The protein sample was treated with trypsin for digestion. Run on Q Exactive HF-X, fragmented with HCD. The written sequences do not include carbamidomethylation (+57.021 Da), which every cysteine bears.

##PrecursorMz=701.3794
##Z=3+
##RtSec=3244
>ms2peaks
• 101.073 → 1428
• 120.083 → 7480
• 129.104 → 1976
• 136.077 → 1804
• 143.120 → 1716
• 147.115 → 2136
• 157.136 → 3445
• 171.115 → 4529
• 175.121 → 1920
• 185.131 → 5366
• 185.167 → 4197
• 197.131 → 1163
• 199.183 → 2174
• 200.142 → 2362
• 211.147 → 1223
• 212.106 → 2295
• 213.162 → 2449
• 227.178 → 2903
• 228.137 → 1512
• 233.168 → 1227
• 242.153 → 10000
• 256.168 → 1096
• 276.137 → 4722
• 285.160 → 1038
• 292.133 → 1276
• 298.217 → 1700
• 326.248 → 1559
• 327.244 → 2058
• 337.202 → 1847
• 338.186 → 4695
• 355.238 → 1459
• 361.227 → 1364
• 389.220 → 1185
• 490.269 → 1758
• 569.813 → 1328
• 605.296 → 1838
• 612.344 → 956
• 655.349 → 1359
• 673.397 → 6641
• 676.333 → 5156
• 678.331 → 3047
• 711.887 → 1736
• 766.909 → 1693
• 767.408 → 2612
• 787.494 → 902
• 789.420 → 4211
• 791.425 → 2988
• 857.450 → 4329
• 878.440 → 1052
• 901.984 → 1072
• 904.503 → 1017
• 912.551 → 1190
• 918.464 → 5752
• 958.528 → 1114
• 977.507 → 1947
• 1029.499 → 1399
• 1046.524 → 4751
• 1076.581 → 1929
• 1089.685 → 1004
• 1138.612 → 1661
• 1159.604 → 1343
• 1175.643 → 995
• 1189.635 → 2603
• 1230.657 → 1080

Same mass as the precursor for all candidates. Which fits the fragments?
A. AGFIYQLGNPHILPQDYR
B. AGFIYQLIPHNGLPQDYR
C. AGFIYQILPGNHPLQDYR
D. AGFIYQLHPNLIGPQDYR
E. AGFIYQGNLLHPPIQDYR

A
Ion matches (b and y): 11 for A, 8 for B, 7 for C, 8 for D and 8 for E.

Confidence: 90%
Fragment ions:
101.073 a2
120.083 Imm-F
136.077 Imm-Y
175.121 y1
276.137 b3
285.160 int LGN
338.186 y2
361.227 a4
389.220 b4
569.813 y9^2+
655.349 y11^2+
678.331 y5
711.887 y12^2+
766.909 y13-H2O^2+
767.408 y13-NH3^2+
791.425 y6
857.450 y14^2+
904.503 y7
1138.612 y9
Looks chimeric with: VAALQEIADTVDR (2+, m/z 700.88): b2 171.115, b3 242.153, b4 355.238, y4 490.269, y5 605.296, b6 612.344, y6 676.333, y7 789.420, y8 918.464, y9 1046.524, y10 1159.604